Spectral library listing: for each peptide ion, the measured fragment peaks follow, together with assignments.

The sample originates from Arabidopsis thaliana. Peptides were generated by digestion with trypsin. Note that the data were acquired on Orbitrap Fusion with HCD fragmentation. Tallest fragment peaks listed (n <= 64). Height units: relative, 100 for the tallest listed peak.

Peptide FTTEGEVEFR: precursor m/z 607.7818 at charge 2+
[86.096, 37]
[102.055, 4] E immonium
[104.052, 3]
[120.080, 58] F immonium
[129.095, 3]
[129.102, 36]
[130.086, 16]
[131.680, 4]
[136.075, 20]
[147.113, 18]
[157.098, 4]
[175.119, 15] y1
[176.107, 40]
[181.633, 19]
[185.092, 11] int TT-H2O
[185.165, 55]
[186.091, 6]
[203.102, 13] int TT
[213.160, 17]
[217.135, 5]
[221.128, 47] a2
[226.153, 9]
[231.113, 21] b2-H2O
[244.166, 25]
[249.124, 21] b2
[260.195, 5]
[280.170, 5]
[280.673, 7]
[289.979, 4]
[314.149, 6]
[322.188, 37] y2
[332.162, 13] b3-H2O
[354.256, 5]
[377.197, 6]
[419.141, 8]
[451.230, 11] y3
[474.728, 9] y8-H2O^2+
[509.747, 5]
[516.244, 26]
[548.183, 7]
[550.296, 20] y4
[588.333, 8]
[679.341, 12] y5
[736.363, 91] y6
[865.407, 54] y7
[966.454, 100] y8
[984.392, 24]
[1067.502, 25] y9
Certainty: probable